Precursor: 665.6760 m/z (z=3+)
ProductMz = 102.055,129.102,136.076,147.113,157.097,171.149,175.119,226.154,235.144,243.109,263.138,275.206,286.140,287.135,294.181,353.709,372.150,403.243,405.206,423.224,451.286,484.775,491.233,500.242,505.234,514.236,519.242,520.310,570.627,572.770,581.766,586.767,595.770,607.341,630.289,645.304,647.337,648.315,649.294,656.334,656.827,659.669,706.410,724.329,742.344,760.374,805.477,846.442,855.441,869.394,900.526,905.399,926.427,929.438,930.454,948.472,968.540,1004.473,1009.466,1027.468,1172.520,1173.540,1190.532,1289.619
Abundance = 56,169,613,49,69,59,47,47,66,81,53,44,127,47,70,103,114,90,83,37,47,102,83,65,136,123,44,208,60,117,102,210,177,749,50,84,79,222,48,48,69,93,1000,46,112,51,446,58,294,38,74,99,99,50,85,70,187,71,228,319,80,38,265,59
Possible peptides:
1. VGEPKNEDGTYVVSGSTKK	99%
Precursor error: +5.3 ppm; Matched intensity: 75%; Protein match: Peptidase M28 (Celly_3141, F0RE03); Species: Cellulophaga lytica; Observed mass: 1994.006 Da
Ions assigned: y7 at 706.410, y6 at 607.341, Imm-Y at 136.076, y8 at 805.477, b10 at 1027.468, y16^2+ at 855.441, b11 at 1190.532, b10-18 at 1009.466, b11-18^2+ at 586.767, y5 at 520.310, y9 at 968.540, b11^2+ at 595.770, a2 at 129.102, b10-18^2+ at 505.234, b3 at 286.140, b10^2+ at 514.236, y7^2+ at 353.709, y9^2+ at 484.775, b9 at 926.427, parent-18^3+ at 659.669, y8^2+ at 403.243, b12^2+ at 645.304, b11-18 at 1172.520, y18^2+ at 948.472, b2 at 157.097, int YV-28 at 235.144, y16^3+ at 570.627, y16-18^2+ at 846.442, Imm-E at 102.055, int YV at 263.138, y1 at 147.113, int PK at 226.154, y2 at 275.206, b8 at 869.394

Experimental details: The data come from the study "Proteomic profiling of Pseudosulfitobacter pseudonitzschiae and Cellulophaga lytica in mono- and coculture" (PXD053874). The study covers Cellulophaga lytica and Pseudosulfitobacter pseudonitzschiae. Sample conditions: material: cells from agar colonies; medium: RMAR agar (1.2% agar). Cleavage enzyme: trypsin. Spectra were recorded on Orbitrap Exploris 480 using HCD fragmentation.